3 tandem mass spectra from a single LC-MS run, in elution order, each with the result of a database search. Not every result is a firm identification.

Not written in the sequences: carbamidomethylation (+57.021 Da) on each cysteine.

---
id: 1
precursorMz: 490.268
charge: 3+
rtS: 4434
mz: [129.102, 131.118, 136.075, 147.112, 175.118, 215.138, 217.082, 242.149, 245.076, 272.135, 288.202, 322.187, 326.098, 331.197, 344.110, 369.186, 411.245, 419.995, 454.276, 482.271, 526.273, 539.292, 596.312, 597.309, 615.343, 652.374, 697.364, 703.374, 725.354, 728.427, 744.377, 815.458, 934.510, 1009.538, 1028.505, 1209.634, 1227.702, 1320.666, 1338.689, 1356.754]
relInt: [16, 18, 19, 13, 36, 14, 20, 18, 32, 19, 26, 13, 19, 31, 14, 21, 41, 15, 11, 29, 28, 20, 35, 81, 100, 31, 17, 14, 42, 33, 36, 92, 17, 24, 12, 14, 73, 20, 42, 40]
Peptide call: KSKAEAEALYQTK isolated at M+2
P(correct): 95%
Precursor neutral mass: 1467.782 Da (M+2 peak)
Fragment matches:
  129.102 y1-H2O
  136.075 imm Y
  147.112 y1
  539.292 y4
  615.343 b6
  652.374 y5
  744.377 b7
  1320.666 b12
  1338.689 y12

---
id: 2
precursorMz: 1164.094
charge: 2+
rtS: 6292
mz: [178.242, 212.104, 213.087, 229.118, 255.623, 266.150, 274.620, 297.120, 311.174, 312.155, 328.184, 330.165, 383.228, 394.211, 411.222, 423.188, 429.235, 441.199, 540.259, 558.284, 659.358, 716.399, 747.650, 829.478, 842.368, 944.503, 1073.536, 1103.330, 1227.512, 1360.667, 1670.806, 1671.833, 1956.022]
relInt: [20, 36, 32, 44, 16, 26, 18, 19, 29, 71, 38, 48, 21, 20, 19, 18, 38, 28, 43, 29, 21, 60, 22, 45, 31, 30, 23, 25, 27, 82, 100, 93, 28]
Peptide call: ETVVEVPNVTWEDIGGLQN[Deamidated]VK
P(correct): 65%
Alternative assignments: ETVVEVPNVTWEDIGGLQ[Deamidated]NVK (confidence 25%)
The site of the modification is ambiguous.
Precursor neutral mass: 2326.173 Da
Fragment matches (top candidate):
  212.104 internal PN
  213.087 b2-H2O
  229.118 internal VE
  311.174 internal VPN
  312.155 b3-H2O
  328.184 internal VVE
  330.165 b3
  411.222 b4-H2O
  429.235 b4
  540.259 b5-H2O
  558.284 b5
  716.399 y7
  829.478 y8
  944.503 y9
  1073.536 y10
  1360.667 y12
  1670.806 y15

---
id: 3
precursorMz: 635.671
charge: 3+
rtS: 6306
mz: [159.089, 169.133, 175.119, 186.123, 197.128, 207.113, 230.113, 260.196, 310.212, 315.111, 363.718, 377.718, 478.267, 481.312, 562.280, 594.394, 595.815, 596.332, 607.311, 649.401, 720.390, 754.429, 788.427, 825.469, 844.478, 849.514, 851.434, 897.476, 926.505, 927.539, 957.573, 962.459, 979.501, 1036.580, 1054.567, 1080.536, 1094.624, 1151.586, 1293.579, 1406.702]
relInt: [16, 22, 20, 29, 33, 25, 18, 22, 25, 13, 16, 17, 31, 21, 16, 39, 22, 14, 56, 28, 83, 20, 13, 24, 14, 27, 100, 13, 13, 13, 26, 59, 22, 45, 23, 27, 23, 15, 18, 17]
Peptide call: no reliable match
Precursor neutral mass: 1903.991 Da

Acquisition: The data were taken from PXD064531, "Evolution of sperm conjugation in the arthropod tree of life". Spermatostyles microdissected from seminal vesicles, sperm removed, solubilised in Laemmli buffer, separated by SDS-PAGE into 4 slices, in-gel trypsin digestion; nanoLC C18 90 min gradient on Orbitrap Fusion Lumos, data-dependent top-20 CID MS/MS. Experimental condition: organism: Lepyronia quadrangularis; material: spermatostyles (pooled from several males); extract: SDS-PAGE gel slice, in-gel tryptic digest; fraction: gel slice 2. The enzyme used for digestion was trypsin. The experiment used Orbitrap Fusion Lumos as its mass spectrometer.